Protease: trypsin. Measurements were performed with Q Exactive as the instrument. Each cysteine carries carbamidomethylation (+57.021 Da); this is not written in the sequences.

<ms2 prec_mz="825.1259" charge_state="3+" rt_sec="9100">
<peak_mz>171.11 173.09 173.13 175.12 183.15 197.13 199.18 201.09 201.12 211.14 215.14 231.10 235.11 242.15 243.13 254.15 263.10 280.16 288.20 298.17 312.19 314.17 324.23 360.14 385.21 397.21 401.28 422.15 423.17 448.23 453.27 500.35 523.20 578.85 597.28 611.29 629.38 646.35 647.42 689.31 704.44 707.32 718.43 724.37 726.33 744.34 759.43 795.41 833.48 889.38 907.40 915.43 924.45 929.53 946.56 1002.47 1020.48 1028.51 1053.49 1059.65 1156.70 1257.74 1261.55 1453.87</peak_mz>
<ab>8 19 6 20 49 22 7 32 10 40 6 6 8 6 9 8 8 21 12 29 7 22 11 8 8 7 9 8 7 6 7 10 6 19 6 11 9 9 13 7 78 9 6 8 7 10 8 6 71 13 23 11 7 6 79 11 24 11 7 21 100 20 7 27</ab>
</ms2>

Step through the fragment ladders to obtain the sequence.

For precursor m/z 825.1259 and charge 3+: neutral mass 2472.356 Da.

y series, C-terminal end first, starting from the mass of water plus a proton (19.018):
y1 175.12: +156.10 = R
y2 288.20: +113.08 = L/I
y3 401.28: +113.08 = L/I
y4 500.35: +99.07 = V
y5 647.42: +147.07 = F
y6 704.44: +57.02 = G
y7 833.48: +129.04 = E
y8 946.56: +113.08 = L/I
y9 1059.65: +113.09 = L/I
y10 1156.70: +97.05 = P
y11 1257.74: +101.04 = T
y13 1453.87: +196.13 = a gap that may be P + V (this step gives no order)
Final y -> MH+: 1019.49 = a stretch that the mass alone does not identify

b series read N-terminus first; origin at a proton (1.007):
b2 201.09: +200.08 = a gap that may be A + E (this step gives no order)
b3 314.17: +113.08 = L/I
b4 385.21: +71.04 = A
b? 744.34: +359.13 = a stretch that the mass alone does not identify
b? 907.40: +163.06 = Y
b? 1020.48: +113.08 = L/I

What the steps support is {200.08}LA{359.13}YL{196.13}TPLLEGFVLLR; they leave the rest open. Mass does not tell L from I, so L stands for either.

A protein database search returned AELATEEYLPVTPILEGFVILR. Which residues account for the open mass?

200.08: AE, 200.080 by calculation
359.13: TEE, 359.133 by calculation
196.13: PV, 196.121 by calculation
Its calculated mass is 2472.352 Da, and the precursor gives 2472.356.

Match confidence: firm
Peak identities: 175.12 (y1); 288.20 (y2); 401.28 (y3); 500.35 (y4); 647.42 (y5); 704.44 (y6); 833.48 (y7); 946.56 (y8); 1059.65 (y9); 1156.70 (y10); 578.85 (y10++); 1257.74 (y11); 629.38 (y11++); 1453.87 (y13); 201.09 (b2); 314.17 (b3); 385.21 (b4); 744.34 (b7); 907.40 (b8); 1020.48 (b9); 929.53 (y8-NH3); 718.43 (y13-H2O++); 597.28 (b6-H2O); 726.33 (b7-H2O); 889.38 (b8-H2O); 1002.47 (b9-H2O); 173.09 (a2); 173.13 (internal VT-CO); 183.15 (internal LP-CO); 197.13 (internal PV); 201.12 (internal VT); 211.14 (internal LP); 215.14 (internal EL-CO); 231.10 (internal TE); 243.13 (internal EL); 280.16 (internal PVT-H2O); 298.17 (internal PVT); 312.19 (internal TPI); 324.23 (internal PIL); 360.14 (internal TEE); 422.15 (internal EEY); 453.27 (internal PILE); 523.20 (internal TEEY)
Another precursor seems to contribute: GWGDQLIWAQTYEEALYWSR (3+), giving 448.23 (y3); 611.29 (y4); 724.37 (y5); 795.41 (y6); 924.45 (y7); 1053.49 (y8)